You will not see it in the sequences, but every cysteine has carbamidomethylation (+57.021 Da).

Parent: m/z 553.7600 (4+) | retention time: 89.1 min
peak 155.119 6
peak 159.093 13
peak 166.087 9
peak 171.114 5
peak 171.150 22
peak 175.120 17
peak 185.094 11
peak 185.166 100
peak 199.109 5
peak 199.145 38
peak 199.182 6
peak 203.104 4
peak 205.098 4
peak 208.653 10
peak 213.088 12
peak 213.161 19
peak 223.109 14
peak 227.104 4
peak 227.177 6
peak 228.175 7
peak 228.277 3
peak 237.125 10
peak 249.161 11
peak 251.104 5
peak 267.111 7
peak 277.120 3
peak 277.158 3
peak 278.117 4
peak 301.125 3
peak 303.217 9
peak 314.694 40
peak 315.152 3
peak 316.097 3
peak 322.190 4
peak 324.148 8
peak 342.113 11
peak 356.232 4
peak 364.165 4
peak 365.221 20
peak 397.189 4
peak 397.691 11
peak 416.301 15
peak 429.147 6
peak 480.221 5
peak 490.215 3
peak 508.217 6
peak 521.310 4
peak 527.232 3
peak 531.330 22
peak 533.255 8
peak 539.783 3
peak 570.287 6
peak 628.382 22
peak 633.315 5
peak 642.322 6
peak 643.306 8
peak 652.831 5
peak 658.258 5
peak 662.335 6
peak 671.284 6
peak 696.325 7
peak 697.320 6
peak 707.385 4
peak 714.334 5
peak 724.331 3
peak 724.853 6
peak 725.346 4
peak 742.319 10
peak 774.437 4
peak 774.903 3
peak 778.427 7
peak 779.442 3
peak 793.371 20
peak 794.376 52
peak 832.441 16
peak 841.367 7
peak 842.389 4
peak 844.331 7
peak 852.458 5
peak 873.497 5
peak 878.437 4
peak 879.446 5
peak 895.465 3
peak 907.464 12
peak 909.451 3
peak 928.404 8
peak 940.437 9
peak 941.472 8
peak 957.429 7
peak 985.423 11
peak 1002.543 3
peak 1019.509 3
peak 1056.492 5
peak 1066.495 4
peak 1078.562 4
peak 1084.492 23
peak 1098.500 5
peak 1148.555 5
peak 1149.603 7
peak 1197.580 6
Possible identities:
- ETM(ox)SYLWHEFEDPDLKR (confidence 98%)
Molecular formula: C99H142N24O32S
Observed mass: 2211.011 Da
Explained peaks:
mz,ion
314.694,y5++
628.382,y5+
531.330,y4+
175.120,y1+
416.301,y3+
159.093,imm(W)
213.088,b2-H2O+
208.653,y3++
303.217,y2+
643.306,y10++
841.367,b13++
1148.555,y9+
203.104,a2+
909.451,y14-NH3++
1019.509,y8+
Further peaks fit a co-eluting peptide: VIGSPEHYAWGVKAF (3+), giving y1+ 166.087, b2+ 213.161, y2+ 237.125, y3+ 365.221, y5+ 521.310, y7+ 778.427, b11+ 1197.580

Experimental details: Material from Bombyx mori was analysed. Sample conditions: material: whole animal; time: egg, freshly laid (white); stage: egg. Protease for the digest: trypsin. Instrument: Orbitrap Exploris 480, HCD.